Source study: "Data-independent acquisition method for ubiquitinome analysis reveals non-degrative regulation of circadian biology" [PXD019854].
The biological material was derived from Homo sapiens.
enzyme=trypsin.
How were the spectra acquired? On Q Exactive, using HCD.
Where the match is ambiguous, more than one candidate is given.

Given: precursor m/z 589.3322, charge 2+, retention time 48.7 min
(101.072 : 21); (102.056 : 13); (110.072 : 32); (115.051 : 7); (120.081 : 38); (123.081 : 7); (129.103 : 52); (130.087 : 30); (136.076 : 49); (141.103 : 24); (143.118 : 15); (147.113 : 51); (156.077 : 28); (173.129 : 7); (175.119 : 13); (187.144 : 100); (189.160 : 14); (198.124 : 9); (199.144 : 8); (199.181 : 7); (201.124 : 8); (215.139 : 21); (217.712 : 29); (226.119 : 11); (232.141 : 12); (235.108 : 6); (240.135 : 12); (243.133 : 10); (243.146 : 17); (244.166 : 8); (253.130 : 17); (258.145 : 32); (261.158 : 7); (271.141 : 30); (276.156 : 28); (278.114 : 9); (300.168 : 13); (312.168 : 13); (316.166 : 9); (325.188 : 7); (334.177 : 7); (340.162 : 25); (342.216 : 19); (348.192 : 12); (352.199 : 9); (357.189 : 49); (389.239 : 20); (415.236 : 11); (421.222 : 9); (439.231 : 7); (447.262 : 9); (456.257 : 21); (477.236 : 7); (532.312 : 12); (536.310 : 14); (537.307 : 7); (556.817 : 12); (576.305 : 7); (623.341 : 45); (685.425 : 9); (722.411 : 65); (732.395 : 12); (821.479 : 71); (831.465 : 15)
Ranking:
- NK(+114.04)VVSFLEK (0.99)
Chemical formula: C53H88N14O16; Theoretical neutral mass: 1176.6503 Da; Precursor mass error: -0.4 ppm; Share of listed intensity explained: 53%; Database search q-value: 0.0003; Stretches of unproven order: none
Fragment matches: 102.056 = imm. E, 120.081 = imm. F, 129.103 = y1-18, 130.087 = y1-17, 147.113 = y1, 199.144 = internal-VV, 215.139 = internal-LE-28, 235.108 = internal-SF, 243.133 = internal-LE, 258.145 = y2-18, 261.158 = internal-FL, 276.156 = y2, 316.166 = internal-VSF-18, 334.177 = internal-VSF, 340.162 = b2-17, 342.216 = internal-K(+114.04)V, 348.192 = internal-SFL, 357.189 = b2, 389.239 = y3, 439.231 = b3-17, 447.262 = internal-VSFL, 456.257 = b3, 477.236 = internal-SFLE, 532.312 = y8^2, 536.310 = y4, 623.341 = y5, 722.411 = y6, 821.479 = y7